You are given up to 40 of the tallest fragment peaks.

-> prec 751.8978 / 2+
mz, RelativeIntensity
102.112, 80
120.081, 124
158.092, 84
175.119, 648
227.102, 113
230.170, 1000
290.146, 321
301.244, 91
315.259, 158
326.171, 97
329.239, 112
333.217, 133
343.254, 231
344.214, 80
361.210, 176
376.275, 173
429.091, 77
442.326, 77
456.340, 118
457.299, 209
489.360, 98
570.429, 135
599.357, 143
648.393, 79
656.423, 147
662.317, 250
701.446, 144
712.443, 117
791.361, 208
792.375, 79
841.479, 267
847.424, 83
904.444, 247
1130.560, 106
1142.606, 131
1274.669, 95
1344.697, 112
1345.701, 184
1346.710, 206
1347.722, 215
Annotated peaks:
175.119  y1 +R
599.357  y5
712.443  y6 +L
841.479  y7 +E
1142.606  y9 +WD
361.210  b1 +[TMT6plex]-M
662.317  b3 +WD
791.361  b4 +E
904.444  b5 +L
1130.560  b7 +PE
158.092  y1-NH3
333.217  a1
326.171  internal PEV
230.170  intact tag
Likeliest peptide: [TMT6plex]-MWDELPEVVR
Probability: 99%
Modified residues: a TMT 6/10/11-plex tag on the N-terminus
Precursor error: +0.6 ppm
Order not shown by the fragments: W2-D3, P6-E7

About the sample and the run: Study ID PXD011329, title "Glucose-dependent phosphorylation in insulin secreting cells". Sampled organism(s): Rattus norvegicus. Recorded for this sample: strain: INS-1E; material: cell lysate; medium: Krebs-Ringer bicarbonate HEPES buffer; multiplexed conditions: high glucose 16.7 mM and low glucose 2.5 mM at 5, 30 and 60 min. The protease used was trypsin. Spectra from LTQ Orbitrap Elite.